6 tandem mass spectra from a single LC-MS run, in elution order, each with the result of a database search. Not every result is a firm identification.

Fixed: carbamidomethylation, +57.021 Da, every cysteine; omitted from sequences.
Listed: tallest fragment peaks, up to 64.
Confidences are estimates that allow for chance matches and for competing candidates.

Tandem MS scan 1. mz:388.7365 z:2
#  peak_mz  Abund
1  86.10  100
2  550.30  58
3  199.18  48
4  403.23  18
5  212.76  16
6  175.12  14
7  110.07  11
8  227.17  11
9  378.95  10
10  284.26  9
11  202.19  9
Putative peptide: IIAGFQK
Probability correct: 60%
Labelled peaks:
| m/z | ion |
|---|---|
| 86.10 | Imm-L/I |
| 199.18 | a_2 |
| 227.17 | b_2 |
| 550.30 | y_5 |

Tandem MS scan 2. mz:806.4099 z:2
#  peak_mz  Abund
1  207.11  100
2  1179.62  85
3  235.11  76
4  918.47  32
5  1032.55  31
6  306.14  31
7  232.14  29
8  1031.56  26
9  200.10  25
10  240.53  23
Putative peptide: SFAQFLSDNKDALR
Probability correct: 90%
Labelled peaks:
| m/z | ion |
|---|---|
| 200.10 | internal-AQ |
| 207.11 | a_2 |
| 235.11 | b_2 |
| 306.14 | b_3 |
| 918.47 | y_8 |
| 1031.56 | y_9 |

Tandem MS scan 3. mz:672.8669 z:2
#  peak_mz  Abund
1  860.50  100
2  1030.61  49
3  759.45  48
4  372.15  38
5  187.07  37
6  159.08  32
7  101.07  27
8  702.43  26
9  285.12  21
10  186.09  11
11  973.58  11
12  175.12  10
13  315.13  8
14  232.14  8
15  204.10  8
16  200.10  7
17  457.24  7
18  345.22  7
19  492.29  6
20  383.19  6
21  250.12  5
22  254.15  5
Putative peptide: DAQGITGPLFLGR
Probability correct: 99%
Labelled peaks:
| m/z | ion |
|---|---|
| 101.07 | Imm-Q |
| 159.08 | a_2 |
| 175.12 | y_1 |
| 186.09 | internal-QG |
| 187.07 | b_2 |
| 200.10 | internal-AQ |
| 232.14 | y_2 |
| 315.13 | b_3 |
| 345.22 | y_3 |
| 372.15 | b_4 |
| 492.29 | y_4 |
| 702.43 | y_6 |
| 759.45 | y_7 |
| 860.50 | y_8 |
| 973.58 | y_9 |
| 1030.61 | y_10 |

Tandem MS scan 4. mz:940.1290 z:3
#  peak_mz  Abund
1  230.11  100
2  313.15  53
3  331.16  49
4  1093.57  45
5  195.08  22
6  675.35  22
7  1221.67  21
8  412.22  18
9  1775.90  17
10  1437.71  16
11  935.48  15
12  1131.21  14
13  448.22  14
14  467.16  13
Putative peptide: TQTVFM(ox)GDFPLQTDKGTFIINGSER
Probability correct: 90%
Labelled peaks:
| m/z | ion |
|---|---|
| 230.11 | b_2 |
| 313.15 | b_3-H2O |
| 331.16 | b_3 |
| 412.22 | b_4-H2O |
| 448.22 | y_4 |
| 467.16 | internal-FM(ox)GD |
| 675.35 | y_6 |
| 935.48 | y_8 |
| 1093.57 | y_10 |
| 1221.67 | y_11 |
| 1437.71 | y_13 |
| 1775.90 | y_16 |

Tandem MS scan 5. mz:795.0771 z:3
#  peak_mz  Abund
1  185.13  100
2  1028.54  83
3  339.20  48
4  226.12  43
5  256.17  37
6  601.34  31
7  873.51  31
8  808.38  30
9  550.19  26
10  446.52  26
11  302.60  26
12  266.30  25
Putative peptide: IAAWYMPQIILM(ox)KPDGTQYK
Probability correct: 35%
Competing matches: IAAWYM(ox)PQIILMKPDGTQYK (prob. 20%)
The doubt is over which residue is modified.
Labelled peaks, taking the likeliest candidate:
| m/z | ion |
|---|---|
| 185.13 | b_2 |
| 226.12 | internal-PQ |
| 256.17 | b_3 |
| 339.20 | internal-PQI |
| 808.38 | y_7 |
| 1028.54 | b_18-H2O^2+ |

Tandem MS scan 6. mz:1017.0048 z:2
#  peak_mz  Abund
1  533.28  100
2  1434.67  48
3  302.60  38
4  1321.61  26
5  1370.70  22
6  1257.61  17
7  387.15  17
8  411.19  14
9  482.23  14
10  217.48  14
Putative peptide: EAIDAVIDLENM(ox)GLPFNR
Probability correct: 60%
Labelled peaks:
| m/z | ion |
|---|---|
| 411.19 | b_4-H2O |
| 482.23 | b_5-H2O |
| 533.28 | y_4 |
| 1321.61 | y_11 |
| 1370.70 | y_12-CH4SO |

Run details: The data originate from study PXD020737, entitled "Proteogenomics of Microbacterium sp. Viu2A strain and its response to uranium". Origin (species): Microbacterium sp. Recorded for this sample: strain: Viu2A. Proteins were proteolysed with trypsin. Instrument used: Q Exactive HF.